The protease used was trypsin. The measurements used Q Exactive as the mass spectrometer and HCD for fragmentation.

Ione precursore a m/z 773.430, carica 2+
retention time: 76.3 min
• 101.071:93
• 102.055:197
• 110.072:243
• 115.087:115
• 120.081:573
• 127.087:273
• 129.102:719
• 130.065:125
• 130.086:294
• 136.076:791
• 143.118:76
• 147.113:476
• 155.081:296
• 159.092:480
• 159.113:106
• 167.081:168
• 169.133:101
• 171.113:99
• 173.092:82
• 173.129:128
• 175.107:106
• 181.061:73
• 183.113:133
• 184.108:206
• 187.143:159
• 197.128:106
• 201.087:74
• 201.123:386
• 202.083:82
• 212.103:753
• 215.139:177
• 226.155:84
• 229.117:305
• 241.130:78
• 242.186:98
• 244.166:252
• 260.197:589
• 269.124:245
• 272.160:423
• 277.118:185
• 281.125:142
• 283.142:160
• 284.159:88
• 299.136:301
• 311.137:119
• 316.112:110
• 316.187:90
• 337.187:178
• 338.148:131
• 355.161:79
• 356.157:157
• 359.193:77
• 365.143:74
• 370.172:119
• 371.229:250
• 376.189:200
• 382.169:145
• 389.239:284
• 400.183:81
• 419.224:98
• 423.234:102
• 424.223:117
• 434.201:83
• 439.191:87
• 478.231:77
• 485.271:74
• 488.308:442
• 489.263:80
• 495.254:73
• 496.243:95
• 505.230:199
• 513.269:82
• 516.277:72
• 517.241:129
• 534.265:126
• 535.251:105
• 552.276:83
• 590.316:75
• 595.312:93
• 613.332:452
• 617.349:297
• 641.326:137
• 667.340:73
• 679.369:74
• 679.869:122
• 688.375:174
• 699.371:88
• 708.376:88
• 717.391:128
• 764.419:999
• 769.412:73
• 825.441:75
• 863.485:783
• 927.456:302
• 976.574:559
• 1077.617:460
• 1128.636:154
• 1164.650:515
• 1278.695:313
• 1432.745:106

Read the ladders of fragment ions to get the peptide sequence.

The precursor is at m/z 773.430, its charge is 2+, and its neutral mass is 1544.845 Da.

y-ion ladder, read starting at the C-terminus, from H2O plus a proton (19.018):
y1 147.113: +128.095 = K
y2 260.197: +113.084 = L/I
y3 389.239: +129.042 = E
y4 488.308: +99.069 = V
y5 617.349: +129.041 = E
y6 764.419: +147.070 = F
y7 863.485: +99.066 = V
y8 976.574: +113.089 = L/I
y9 1077.617: +101.043 = T
y10 1164.650: +87.033 = S
y11 1278.695: +114.045 = N
Last y ion to MH+: 267.16 = a gap of unknown composition

So far the sequence reads [gap 267.16]NSTLVFEVELK, with masses in place of the unread parts. I and L are not distinguished.

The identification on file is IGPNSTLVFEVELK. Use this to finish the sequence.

267.16 Da is IGP, whose residues add up to 267.158.
The whole peptide comes to 1544.845 Da, against 1544.845 measured.

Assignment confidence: secure
Ion assignments: 764.419 is y6; 863.485 is y7; 129.102 is y1-H2O; 260.197 is y2; 120.081 is imm F; 976.574 is y8; 1164.650 is y10; 147.113 is y1; 1077.617 is y9; 488.308 is y4; 1278.695 is y11; 299.136 is PNS internal; 617.349 is y5; 130.086 is y1-NH3; 389.239 is y3; 371.229 is y3-H2O; 269.124 is GPN internal; 376.189 is VFE internal; 505.230 is FEVE internal; 102.055 is imm E; 688.375 is y12(2+); 356.157 is GPNS internal; 281.125 is PNS-H2O internal; 679.869 is y12-NH3(2+); 171.113 is b2; 242.186 is y2-H2O; 708.376 is y13-NH3(2+); 552.276 is b6-H2O; 513.269 is PNSTL internal; 400.183 is PNST internal; 143.118 is a2; 679.369 is y12-H2O(2+)